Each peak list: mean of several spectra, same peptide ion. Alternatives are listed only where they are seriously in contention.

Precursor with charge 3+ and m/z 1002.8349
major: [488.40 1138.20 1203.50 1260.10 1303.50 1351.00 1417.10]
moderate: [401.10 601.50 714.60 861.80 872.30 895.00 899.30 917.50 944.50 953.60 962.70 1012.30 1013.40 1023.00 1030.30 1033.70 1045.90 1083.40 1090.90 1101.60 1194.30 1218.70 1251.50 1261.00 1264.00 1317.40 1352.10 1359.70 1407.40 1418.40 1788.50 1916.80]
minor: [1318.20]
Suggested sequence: ETGADESNIIASEEQDVQGATFLLSLLR (confidence 99%)
Formula: C128H208N34O49; Theoretical neutral mass: 3005.4829 Da; Stretches of unproven order: E1-I9, I10-A11, S12-V17
Matched peaks:
ion	m/z
y4	488.40
y5	601.50
y6	714.60
y7	861.80
b17++	895.00
b9	917.50
y17++	953.60
y8	962.70
b10-NH3	1013.40
b20++	1023.00
y9	1033.70
y19++	1045.90
y10	1090.90
b11	1101.60
b22-H2O++	1138.20
b23++	1203.50
y11	1218.70
b24++	1260.10
b25++	1303.50
b26-H2O++ or y25-H2O++	1351.00
b27++	1417.10
b18	1916.80

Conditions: Taxon: Schizosaccharomyces pombe. Fragmentation used: CID. Expect fragment mass errors of up to 0.5 m/z.